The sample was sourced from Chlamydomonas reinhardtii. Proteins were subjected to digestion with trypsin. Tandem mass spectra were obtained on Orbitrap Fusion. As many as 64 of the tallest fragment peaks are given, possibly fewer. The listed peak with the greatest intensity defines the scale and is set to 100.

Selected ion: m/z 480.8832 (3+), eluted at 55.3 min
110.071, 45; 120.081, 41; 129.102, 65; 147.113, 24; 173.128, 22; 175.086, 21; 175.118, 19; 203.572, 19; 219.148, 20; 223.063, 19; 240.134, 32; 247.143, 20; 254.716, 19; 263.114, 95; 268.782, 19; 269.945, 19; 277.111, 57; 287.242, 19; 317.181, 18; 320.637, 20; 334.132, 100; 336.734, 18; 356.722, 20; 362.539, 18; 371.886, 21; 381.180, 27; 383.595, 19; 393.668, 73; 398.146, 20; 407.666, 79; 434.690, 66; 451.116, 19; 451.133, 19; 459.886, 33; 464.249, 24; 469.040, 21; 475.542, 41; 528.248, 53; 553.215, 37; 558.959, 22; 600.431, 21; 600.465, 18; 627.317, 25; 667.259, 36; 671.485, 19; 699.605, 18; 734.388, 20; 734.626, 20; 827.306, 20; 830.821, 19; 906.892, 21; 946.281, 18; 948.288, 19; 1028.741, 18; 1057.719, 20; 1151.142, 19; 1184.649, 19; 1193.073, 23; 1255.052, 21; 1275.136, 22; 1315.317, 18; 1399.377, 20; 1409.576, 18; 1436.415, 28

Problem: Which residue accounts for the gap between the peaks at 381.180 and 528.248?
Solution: A gap of 147.068 fits phenylalanine (F), residue mass 147.068.

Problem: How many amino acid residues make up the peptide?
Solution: 11 amino acid residues.

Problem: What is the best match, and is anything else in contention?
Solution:
  HDYHNFVFSM(ox)K | 0.99

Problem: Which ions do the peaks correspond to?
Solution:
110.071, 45 imm(H); 120.081, 41 imm(F); 129.102, 65 y1-H2O; 147.113, 24 y1; 173.128, 22 ?; 175.086, 21 ?; 175.118, 19 ?; 203.572, 19 ?; 219.148, 20 ?; 223.063, 19 ?; 240.134, 32 ?; 247.143, 20 ?; 254.716, 19 ?; 263.114, 95 ?; 268.782, 19 ?; 269.945, 19 ?; 277.111, 57 b4²⁺; 287.242, 19 ?; 317.181, 18 y3-CH4SO; 320.637, 20 ?; 334.132, 100 b5²⁺; 336.734, 18 ?; 356.722, 20 ?; 362.539, 18 ?; 371.886, 21 ?; 381.180, 27 y3; 383.595, 19 ?; 393.668, 73 ?; 398.146, 20 b3-H2O; 407.666, 79 b6²⁺; 434.690, 66 ?; 451.116, 19 ?; 451.133, 19 ?; 459.886, 33 ?; 464.249, 24 y4-CH4SO; 469.040, 21 ?; 475.542, 41 ?; 528.248, 53 y4; 553.215, 37 b4; 558.959, 22 ?; 600.431, 21 ?; 600.465, 18 ?; 627.317, 25 y5; 667.259, 36 b5; 671.485, 19 ?; 699.605, 18 ?; 734.388, 20 ?; 734.626, 20 ?; 827.306, 20 ?; 830.821, 19 ?; 906.892, 21 ?; 946.281, 18 ?; 948.288, 19 ?; 1028.741, 18 ?; 1057.719, 20 ?; 1151.142, 19 ?; 1184.649, 19 ?; 1193.073, 23 ?; 1255.052, 21 ?; 1275.136, 22 ?; 1315.317, 18 ?; 1399.377, 20 ?; 1409.576, 18 ?; 1436.415, 28 ?

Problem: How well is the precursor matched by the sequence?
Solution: A theoretical m/z of 480.8837 puts the error at -1.0 ppm.

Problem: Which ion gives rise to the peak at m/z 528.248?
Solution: m/z 528.248 is assigned as y4, that is, the last 4 residues (FSMK), charge 1+.